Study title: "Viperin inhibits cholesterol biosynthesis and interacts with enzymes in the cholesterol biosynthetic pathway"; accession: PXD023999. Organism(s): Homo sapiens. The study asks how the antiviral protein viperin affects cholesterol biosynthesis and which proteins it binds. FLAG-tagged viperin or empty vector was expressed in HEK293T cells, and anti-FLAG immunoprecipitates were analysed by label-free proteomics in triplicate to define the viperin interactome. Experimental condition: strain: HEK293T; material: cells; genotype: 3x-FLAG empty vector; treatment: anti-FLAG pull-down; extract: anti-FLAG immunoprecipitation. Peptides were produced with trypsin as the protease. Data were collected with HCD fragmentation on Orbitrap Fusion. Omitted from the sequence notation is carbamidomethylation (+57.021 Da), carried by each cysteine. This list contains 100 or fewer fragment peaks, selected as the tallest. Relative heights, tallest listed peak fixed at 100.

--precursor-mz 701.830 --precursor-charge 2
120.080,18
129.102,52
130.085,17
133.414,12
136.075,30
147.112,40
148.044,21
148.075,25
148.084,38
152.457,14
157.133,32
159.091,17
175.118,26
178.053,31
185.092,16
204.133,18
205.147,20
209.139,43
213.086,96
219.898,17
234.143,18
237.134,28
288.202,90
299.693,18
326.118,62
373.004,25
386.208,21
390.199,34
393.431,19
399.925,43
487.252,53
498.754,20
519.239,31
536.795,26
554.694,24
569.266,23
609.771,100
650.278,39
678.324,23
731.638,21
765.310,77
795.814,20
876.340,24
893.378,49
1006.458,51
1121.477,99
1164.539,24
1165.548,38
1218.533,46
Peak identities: 129.102 y(1)-H2O, 130.085 y(1)-NH3, 147.112 y(1), 157.133 a(2), 204.133 y(2), 390.199 y(4), 519.239 y(5), 609.771 y(11)++, 650.278 y(6), 765.310 y(7), 876.340 y(8)-NH3, 893.378 y(8), 1006.458 y(9), 1121.477 y(10), 1218.533 y(11)
Possible peptides: {"LAPDLQDMEGEGK": "almost certain"}
PTMs: none | Molecular formula: C58H95N15O23S | Intensity explained: 41% | Backbone bonds with an ion: 10 of 12 | From protein: Tetratricopeptide repeat protein 28 (TTC28, Q96AY4) | Position in protein: 623-635 | Species: Homo sapiens | Residues the ladder does not order: L1-A2, G10-E11